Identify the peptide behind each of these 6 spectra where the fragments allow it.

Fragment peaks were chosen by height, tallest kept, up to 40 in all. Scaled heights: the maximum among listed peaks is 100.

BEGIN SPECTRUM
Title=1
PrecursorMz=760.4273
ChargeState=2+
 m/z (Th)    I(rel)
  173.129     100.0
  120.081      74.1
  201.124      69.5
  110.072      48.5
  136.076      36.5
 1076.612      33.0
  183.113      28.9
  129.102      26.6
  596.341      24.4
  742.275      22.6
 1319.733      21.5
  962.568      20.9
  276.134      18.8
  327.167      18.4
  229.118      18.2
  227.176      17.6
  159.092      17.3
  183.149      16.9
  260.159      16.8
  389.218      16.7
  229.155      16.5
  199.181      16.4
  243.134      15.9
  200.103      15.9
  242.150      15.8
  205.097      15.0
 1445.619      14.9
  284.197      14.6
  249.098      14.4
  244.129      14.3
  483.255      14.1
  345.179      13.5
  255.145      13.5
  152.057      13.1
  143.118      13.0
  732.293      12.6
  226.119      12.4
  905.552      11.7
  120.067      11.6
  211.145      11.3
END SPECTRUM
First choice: TVSGVNGPLVILDHV (confidence 0.99)
Monoisotopic mass: 1518.8406 Da; Bond coverage: 8 of 14; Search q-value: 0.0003; Order taken from the database: T1-V2, S3-G4, P8-V10, L12-D13, H14-V15
Explained peaks:
110.072 → imm H
173.129 → a2
183.113 → b2-H2O
183.149 → internal PL-CO
199.181 → internal IL-CO
201.124 → b2
211.145 → internal PL
226.119 → internal VSG-H2O
227.176 → internal IL
229.118 → internal LD
244.129 → internal VSG
255.145 → y2
260.159 → a3
327.167 → b4-H2O
345.179 → b4
483.255 → y4
596.341 → y5
905.552 → y8
962.568 → y9
1076.612 → y10
1319.733 → y13

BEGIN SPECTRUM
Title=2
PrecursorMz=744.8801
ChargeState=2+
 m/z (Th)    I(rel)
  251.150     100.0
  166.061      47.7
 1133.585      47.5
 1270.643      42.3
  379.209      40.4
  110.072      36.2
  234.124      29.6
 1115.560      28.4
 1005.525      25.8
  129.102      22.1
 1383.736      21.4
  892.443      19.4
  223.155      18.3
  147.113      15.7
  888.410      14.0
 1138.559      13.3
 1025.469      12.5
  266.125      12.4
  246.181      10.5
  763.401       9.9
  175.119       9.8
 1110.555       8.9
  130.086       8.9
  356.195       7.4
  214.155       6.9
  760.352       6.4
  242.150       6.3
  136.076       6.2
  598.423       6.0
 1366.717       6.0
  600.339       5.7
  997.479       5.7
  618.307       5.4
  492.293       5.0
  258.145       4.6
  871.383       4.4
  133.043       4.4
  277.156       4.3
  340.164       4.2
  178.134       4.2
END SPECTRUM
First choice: IHQIEYAM[Carbamidomethyl]EAVK (confidence 0.30); else IHQIEYAME[Carbamidomethyl]AVK (confidence 0.05)
The doubt is over which residue is modified.
Explained peaks for the leading candidate:
110.072 → imm H
129.102 → y1-H2O
130.086 → y1-NH3
136.076 → imm Y
147.113 → y1
223.155 → a2
246.181 → y2
251.150 → b2
379.209 → b3
492.293 → b4
1110.555 → y9

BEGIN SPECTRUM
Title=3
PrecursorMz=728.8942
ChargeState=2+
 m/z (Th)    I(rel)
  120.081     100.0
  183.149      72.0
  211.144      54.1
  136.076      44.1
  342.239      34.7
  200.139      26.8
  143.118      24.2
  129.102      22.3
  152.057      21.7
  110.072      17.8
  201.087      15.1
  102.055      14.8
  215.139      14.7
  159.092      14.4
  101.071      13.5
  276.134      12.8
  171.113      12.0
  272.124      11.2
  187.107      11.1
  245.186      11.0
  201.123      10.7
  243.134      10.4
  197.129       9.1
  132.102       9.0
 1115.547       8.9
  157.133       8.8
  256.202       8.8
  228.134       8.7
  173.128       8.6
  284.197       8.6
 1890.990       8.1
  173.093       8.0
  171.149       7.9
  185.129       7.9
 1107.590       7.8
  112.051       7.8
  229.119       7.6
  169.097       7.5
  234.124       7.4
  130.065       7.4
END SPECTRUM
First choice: AVFQANQENLPIL (confidence 0.60)
Explained peaks:
101.071 → imm Q
102.055 → imm E
120.081 → imm F
132.102 → y1
143.118 → a2
171.113 → b2
245.186 → y2
342.239 → y3
1115.547 → b10

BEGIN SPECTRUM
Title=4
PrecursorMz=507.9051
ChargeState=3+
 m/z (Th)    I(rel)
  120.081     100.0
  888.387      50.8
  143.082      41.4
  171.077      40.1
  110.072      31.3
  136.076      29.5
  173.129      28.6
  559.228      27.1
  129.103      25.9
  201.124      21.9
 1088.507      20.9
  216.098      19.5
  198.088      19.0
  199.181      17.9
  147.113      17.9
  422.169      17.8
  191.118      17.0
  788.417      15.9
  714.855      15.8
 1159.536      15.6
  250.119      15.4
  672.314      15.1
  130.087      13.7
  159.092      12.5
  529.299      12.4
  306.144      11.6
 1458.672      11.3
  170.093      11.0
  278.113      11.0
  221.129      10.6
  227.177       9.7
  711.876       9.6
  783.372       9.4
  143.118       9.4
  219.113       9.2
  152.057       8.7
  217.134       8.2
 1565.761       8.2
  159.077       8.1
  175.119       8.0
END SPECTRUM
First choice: [Carbamidomethyl]-GTFASLSELHC[Carbamidomethyl]DK (confidence 0.65)
Explained peaks:
110.072 → imm H
120.081 → imm F
129.103 → y1-H2O
130.087 → y1-NH3
147.113 → y1
159.077 → internal AS
173.129 → internal SL-CO
191.118 → internal FA-CO
198.088 → b2-H2O
201.124 → internal SL
216.098 → b2
219.113 → internal FA
306.144 → internal FAS
422.169 → y3
559.228 → y4
672.314 → y5
888.387 → y7
1088.507 → y9
1159.536 → y10

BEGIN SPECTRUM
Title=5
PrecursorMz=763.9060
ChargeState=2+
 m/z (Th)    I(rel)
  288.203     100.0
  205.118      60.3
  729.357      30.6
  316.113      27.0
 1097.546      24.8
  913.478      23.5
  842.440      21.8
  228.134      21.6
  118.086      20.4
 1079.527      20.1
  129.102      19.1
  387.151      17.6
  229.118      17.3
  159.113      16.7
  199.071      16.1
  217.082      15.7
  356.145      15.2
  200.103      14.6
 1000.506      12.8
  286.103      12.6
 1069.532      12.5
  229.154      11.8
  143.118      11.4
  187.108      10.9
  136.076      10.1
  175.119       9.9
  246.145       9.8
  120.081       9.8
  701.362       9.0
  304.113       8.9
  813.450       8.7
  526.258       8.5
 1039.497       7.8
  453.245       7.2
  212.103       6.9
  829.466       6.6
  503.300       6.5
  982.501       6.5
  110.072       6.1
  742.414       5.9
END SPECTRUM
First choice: QSKPVTTPEEIAQV (confidence 0.85)
Monoisotopic mass: 1525.7988 Da; Bond coverage: 4 of 13; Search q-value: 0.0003; Order taken from the database: Q1-T7, P8-E10, I11-A12
Explained peaks:
118.086 → y1
199.071 → b2-NH3
228.134 → y2-H2O
229.118 → y2-NH3
246.145 → y2
742.414 → b7
1069.532 → y10-NH3
1079.527 → b10-H2O
1097.546 → b10

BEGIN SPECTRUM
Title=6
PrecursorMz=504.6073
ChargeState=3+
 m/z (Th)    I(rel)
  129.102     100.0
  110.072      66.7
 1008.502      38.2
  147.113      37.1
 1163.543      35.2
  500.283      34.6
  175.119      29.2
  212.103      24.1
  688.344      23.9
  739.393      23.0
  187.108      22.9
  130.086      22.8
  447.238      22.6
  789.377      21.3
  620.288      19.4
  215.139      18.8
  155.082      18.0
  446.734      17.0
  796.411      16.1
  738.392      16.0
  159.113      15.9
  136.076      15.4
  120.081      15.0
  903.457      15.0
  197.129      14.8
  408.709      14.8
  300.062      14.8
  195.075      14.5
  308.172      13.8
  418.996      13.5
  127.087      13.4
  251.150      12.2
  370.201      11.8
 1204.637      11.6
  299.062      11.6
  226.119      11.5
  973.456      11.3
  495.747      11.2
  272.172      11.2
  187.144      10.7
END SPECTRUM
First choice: unknown

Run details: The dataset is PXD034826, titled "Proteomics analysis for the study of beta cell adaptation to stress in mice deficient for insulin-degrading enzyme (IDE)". In terms of species, the sample is from Mus musculus. The peptides come from proteins digested with trypsin. MS instrument: timsTOF. Fragment m/z values are singly charged equivalents where a charge could be assigned, and as recorded otherwise.